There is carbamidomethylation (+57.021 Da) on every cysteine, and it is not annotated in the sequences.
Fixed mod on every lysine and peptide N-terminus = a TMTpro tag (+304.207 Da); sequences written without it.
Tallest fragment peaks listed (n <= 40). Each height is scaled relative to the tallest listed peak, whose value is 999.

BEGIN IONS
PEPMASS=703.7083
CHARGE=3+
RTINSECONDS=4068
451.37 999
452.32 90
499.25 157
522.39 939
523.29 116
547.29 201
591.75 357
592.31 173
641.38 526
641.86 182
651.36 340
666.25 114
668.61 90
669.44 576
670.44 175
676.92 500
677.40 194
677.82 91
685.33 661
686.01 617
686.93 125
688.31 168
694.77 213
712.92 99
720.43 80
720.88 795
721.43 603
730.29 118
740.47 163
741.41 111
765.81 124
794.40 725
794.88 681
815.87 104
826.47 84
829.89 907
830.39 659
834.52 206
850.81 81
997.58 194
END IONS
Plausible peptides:
- SSGNALYDQEAFAK	99%
Elemental formula: C81[13C]14H147N19[15N]4O30 | Monoisotopic mass: 2108.1035 Da | Bonds covered: 8 of 13 | Measured neutral mass: 2108.103 Da | Order not fixed by the main ion series: S1-S2, G3-N4, Y7-E10
Fragment ions: y1 at 451.37, y2 at 522.39, b13^2 at 829.89, b11^2 at 720.88, b12^2 at 794.40, b10^2 at 685.33, b5 at 721.43, y3 at 669.44, y3-H2O at 651.36, y9^2 at 694.77, b6 at 834.52, y6 or b7 at 997.58, y3 13C at 670.44, y4 at 740.47, b7^2 or y6^2 at 499.25, y10^2 at 730.29, y2 13C at 523.29, y12^2 at 815.87, y1 13C at 452.32

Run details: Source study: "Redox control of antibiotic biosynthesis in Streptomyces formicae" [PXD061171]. Organism: Streptomyces formicae. The sample: material: whole-cell biomass; medium: SFM agar; time: 5 days growth. Proteolytic enzyme: trypsin. Which instrument and fragmentation? Orbitrap Eclipse and CID. Fragments were measured at unit resolution, so match them within 0.5 m/z.